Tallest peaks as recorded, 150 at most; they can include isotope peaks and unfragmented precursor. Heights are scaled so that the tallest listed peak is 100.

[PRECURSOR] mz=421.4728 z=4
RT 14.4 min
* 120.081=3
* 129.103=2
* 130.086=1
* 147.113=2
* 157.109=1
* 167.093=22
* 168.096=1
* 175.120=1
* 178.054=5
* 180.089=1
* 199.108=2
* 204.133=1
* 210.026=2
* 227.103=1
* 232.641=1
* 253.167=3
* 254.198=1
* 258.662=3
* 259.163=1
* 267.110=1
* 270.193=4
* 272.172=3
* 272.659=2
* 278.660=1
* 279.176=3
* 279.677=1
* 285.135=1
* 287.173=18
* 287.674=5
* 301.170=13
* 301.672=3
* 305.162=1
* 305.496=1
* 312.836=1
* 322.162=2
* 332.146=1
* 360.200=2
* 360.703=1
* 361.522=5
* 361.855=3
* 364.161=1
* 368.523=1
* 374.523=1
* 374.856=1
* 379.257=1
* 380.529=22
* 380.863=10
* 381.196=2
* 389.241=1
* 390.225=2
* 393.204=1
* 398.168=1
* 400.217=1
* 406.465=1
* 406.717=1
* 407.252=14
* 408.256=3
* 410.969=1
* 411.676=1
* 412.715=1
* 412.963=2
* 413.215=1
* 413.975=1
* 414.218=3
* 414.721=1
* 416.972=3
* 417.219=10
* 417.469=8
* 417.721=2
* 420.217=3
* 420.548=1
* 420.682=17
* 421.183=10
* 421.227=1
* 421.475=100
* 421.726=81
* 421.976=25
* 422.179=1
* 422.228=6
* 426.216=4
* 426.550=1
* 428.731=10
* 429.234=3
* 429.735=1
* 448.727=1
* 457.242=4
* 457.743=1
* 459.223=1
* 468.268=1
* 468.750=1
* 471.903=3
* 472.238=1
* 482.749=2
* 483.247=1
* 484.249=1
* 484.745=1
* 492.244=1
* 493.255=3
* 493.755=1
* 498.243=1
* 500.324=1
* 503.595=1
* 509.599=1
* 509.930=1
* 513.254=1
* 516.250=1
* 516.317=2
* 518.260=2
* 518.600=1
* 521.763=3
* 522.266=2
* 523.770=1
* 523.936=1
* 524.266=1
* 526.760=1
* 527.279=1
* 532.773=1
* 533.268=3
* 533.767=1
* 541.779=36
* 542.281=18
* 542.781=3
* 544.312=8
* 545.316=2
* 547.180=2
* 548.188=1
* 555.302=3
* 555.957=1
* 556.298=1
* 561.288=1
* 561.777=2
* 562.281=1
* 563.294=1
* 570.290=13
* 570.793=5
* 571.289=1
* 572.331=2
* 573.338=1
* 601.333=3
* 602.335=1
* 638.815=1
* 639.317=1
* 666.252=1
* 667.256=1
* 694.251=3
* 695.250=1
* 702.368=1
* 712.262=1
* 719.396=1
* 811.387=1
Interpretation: IRHH(+57.02)PEHFSGRPR
Estimated confidence: speculative, 35%
Next best: IRHHPE(+57.02)HFSGRPR [speculative, 30%]; IRHHPEH(+57.02)FSGRPR [speculative, 5%]; other [speculative, 30%]
Observed mass: 1681.862 Da
Identified fragments (first sequence):
precursor^4 421.475
precursor^4 M+1 421.726
y9^2 541.779
precursor^4 M+2 421.976
y9^2 M+1 542.281
b3 407.252
b4^2 301.170
precursor-NH3^4 417.219
int H(+57.02)PE 421.183
y7^2 428.731
precursor-NH3^4 M+1 417.469
precursor^4 M+3 422.228
y9^3 361.522
b2 270.193
y10^3 426.216
F immonium 120.081
b2-NH3 253.167
b4 601.333
y9^2 M+2 542.781
b4^2 M+1 301.672
y9-NH3^2 533.268
b6^2 414.218
y11^3 471.903
y8^2 493.255
y7^2 M+1 429.234
precursor-H2O^4 416.972
y5-NH3 555.302
b3 M+1 408.256
y2 272.172
y9^3 M+1 361.855
y6^2 360.200
b7^2 482.749
precursor-NH3^4 M+2 417.721
b3-NH3 390.225
y5 572.331
int PE-CO 199.108
y9-H2O^2 532.773
y10^3 M+1 426.550
y6 719.396
a4 573.338
y1 175.120
y12^4 393.204
y6-NH3 702.368
y9-NH3^2 M+1 533.767
y4-NH3 468.268
y8-H2O^2 484.249
y12^3 M+1 524.266
y8^2 M+1 493.755
a3 379.257
y12^3 523.936
y1-H2O 157.109
b12^3 503.595
int PE 227.103
y11^3 M+1 472.238
int PEH 364.161
int HF 285.135
y10^2 638.815
b7^2 M+1 483.247
y7^2 M+2 429.735
int HH(+57.02) 332.146
b4 M+1 602.335
int EH 267.110
y6^2 M+1 360.703
b6^2 M+1 414.721
b3-H2O 389.241
y10^2 M+1 639.317

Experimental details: The specimen is from Homo sapiens. The enzyme used for digestion was trypsin. How were the ions fragmented? By HCD.